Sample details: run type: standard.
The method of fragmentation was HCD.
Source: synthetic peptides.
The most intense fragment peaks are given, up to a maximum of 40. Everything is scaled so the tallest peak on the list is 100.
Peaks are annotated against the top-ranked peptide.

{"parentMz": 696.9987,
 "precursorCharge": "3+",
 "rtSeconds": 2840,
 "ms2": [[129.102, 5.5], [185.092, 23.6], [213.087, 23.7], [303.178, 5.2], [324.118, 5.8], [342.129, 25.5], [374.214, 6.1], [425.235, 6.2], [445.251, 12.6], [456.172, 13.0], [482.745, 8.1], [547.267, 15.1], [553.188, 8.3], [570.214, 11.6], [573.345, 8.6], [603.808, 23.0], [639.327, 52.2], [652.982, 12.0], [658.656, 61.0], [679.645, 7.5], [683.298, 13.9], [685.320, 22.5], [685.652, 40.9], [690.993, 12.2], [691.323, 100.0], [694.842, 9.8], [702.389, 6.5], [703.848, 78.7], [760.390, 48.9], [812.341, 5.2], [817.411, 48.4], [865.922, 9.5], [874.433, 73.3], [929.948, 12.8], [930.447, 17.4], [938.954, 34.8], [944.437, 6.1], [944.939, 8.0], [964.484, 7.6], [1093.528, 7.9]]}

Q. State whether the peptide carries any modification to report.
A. No, none.

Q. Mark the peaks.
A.
mz,ion
303.178,y(3)
374.214,y(4)
445.251,y(5)
573.345,y(6)
702.389,y(7)
425.235,y(8)++
964.484,y(9)
482.745,y(9)++
1093.528,y(10)
547.267,y(10)++
603.808,y(11)++
639.327,y(12)++
703.848,y(13)++
760.390,y(14)++
817.411,y(15)++
874.433,y(16)++
938.954,y(17)++
658.656,y(18)+++
213.087,b(2)
342.129,b(3)
456.172,b(4)
570.214,b(5)
683.298,b(6)
812.341,b(7)
694.842,y(13)-H2O++
865.922,y(16)-NH3++
929.948,y(17)-H2O++
930.447,y(17)-NH3++
324.118,b(3)-H2O
553.188,b(5)-NH3
185.092,a(2)
690.993,parent-H2O+++
691.323,parent-NH3+++

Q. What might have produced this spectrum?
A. DPENNLEALEDFEKAAGAR (0.99)